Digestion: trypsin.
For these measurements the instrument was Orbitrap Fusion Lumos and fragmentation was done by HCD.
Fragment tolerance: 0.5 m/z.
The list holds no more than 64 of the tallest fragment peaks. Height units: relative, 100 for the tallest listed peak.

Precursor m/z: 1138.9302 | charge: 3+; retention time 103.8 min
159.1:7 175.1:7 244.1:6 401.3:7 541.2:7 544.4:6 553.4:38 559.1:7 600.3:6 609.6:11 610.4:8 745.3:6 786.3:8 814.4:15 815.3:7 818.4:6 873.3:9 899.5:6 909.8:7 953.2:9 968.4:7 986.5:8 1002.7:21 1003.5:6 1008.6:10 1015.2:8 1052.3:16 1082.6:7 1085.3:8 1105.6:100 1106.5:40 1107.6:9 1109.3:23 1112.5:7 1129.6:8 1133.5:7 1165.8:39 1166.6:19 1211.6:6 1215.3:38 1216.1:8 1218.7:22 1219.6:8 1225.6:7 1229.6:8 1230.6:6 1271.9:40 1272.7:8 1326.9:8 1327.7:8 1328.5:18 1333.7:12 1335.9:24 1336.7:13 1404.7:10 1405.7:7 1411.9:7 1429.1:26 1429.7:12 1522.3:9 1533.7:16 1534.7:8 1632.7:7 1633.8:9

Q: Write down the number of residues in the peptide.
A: Residue count: 31.

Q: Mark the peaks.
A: 175.1 is y1 +R | 401.3 is y3 +LI | 814.4 is y7 | 1008.6 is y9 +GH | 1105.6 is y10 +P | 553.4 is y10^2+ | 1218.7 is y11 +I | 1333.7 is y12 +D | 1404.7 is y13 +A | 1533.7 is y14 +E | 1632.7 is y15 +V | 909.8 is y17^2+ +GK | 1002.7 is y18^2+ +W | 1052.3 is y19^2+ +V | 1109.3 is y20^2+ +N | 1165.8 is y21^2+ +L | 1215.3 is y22^2+ +V | 1271.9 is y23^2+ +L | 1335.9 is y24^2+ +Q | 1429.1 is y25^2+ +W | 953.2 is y25^3+ | 559.1 is b6 | 745.3 is b7 +W | 873.3 is b8 +Q | 986.5 is b9 +L | 1085.3 is b10 +V | 1326.9 is y24-H2O^2+ | 541.2 is b6-H2O | 968.4 is b9-H2O | 159.1 is immonium W | 815.3 is y7 isotope | 1106.5 is y10 isotope | 1219.6 is y11 isotope | 1405.7 is y13 isotope | 1534.7 is y14 isotope | 1633.8 is y15 isotope

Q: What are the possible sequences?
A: GLSDGEWQLVLNVWGKVEADIPGHGQEVLIR
Reliability: 99%

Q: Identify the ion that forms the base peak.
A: m/z 1105.6 is labelled y10, which refers to the last 10 residues (PGHGQEVLIR), charge 1+.